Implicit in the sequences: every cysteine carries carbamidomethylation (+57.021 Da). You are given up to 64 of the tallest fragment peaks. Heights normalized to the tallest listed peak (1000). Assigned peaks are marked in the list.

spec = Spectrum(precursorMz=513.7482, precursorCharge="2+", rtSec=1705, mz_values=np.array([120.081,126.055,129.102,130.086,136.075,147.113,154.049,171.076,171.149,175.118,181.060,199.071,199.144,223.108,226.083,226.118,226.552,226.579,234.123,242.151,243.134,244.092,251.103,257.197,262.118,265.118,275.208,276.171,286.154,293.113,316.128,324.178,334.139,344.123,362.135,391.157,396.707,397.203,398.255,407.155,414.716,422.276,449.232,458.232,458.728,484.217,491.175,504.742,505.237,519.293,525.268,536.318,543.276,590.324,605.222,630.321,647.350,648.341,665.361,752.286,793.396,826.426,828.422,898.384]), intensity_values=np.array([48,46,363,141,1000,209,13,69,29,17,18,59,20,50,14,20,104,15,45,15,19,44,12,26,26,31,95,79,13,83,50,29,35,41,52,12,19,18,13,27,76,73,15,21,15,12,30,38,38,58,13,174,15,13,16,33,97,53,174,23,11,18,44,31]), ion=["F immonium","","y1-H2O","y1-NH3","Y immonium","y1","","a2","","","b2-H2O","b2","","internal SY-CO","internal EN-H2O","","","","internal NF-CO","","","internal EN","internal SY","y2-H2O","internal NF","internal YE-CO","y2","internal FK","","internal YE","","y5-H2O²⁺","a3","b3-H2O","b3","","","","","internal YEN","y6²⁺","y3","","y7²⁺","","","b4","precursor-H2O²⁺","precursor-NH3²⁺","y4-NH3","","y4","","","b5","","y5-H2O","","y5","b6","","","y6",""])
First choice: [-17.0265]-QSYENFKK
Match probability: 0.99
Modifications: cyclisation to pyroglutamate on the N-terminus; Elemental formula: C47H67N11O15; Theoretical neutral mass: 1025.4818 Da; Explained intensity: 84%; Bonds covered: 7 of 7; Protein: Uncharacterized protein (CBS1_04960, A0ABX5QRW9); Organism: Fervidobacterium changbaicum; Stretches of unproven order: none

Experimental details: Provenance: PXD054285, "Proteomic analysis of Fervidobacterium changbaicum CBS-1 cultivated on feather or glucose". The sample material stems from Fervidobacterium changbaicum. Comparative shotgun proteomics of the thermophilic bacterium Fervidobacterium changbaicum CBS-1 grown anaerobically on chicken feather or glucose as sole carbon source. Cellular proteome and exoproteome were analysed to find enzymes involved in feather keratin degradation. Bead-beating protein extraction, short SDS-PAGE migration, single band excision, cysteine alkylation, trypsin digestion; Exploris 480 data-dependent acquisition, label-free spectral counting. Experimental condition: strain: CBS-1; genome: CP026721. Digestion: trypsin. The spectra were recorded on Orbitrap Exploris 480.